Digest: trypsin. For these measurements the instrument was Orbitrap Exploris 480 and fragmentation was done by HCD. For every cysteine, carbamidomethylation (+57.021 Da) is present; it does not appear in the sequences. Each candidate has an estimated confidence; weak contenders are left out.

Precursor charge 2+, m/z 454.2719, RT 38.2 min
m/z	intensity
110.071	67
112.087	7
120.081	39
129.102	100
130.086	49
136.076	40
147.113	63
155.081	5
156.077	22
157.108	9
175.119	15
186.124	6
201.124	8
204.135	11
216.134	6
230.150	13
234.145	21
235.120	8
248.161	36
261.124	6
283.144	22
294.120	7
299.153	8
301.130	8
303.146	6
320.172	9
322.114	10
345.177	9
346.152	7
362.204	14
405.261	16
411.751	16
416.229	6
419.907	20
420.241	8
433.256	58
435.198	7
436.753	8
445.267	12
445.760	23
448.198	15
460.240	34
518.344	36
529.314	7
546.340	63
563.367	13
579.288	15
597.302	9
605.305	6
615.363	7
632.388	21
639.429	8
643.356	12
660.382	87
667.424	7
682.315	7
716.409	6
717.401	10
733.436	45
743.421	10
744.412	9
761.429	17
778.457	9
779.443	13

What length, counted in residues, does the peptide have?
7 amino acid residues.

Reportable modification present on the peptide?
No, none to report.

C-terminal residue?
Lysine, i.e. K.

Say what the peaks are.
y1 at 147.11; y2 at 248.16; y3 at 362.20; b2 at 320.17; b3 at 433.26; b4 at 546.34; b5 at 660.38; b6 at 761.43; y1-H2O at 129.10; y1-NH3 at 130.09; y2-H2O at 230.15; y3-NH3 at 345.18; b2-NH3 at 303.15; b3-NH3 at 416.23; b4-NH3 at 529.31; b5-NH3 at 643.36; b6-H2O at 743.42; a3 at 405.26; a4 at 518.34; a5 at 632.39; a6 at 733.44; precursor-H2O 2+ at 445.27; precursor-NH3 2+ at 445.76; imm(R-NH3) at 112.09; imm(Y) at 136.08

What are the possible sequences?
{"RYIINTK": "very strong, 99%"}